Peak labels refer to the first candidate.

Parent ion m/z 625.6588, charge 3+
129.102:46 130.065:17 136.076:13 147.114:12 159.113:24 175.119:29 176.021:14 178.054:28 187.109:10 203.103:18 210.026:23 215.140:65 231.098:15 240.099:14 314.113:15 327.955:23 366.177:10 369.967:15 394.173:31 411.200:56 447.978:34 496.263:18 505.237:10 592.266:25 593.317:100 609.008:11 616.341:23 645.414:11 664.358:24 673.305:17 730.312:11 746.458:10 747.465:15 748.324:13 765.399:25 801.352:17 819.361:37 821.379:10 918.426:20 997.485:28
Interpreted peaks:
m/z 175.12: y1
m/z 496.26: y4
m/z 593.32: y5
m/z 664.36: y6
m/z 765.40: y7
m/z 231.10: b2
m/z 997.49: b9
m/z 203.10: a2
Best hit: TESVKPEPEITAPPHSR 0.90
Calculated mass: 1873.9534 Da
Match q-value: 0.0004

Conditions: The study's record names Chlamydomonas reinhardtii and Saccharomyces cerevisiae. Experimental condition: material: cell lysate; medium: full medium with 2% glucose; extract: GFP-Trap co-immunoprecipitation, on-bead tryptic digest. Protease for the digest: trypsin. For these measurements the instrument was Q Exactive HF. Note that fragments of known charge are reported as if singly charged.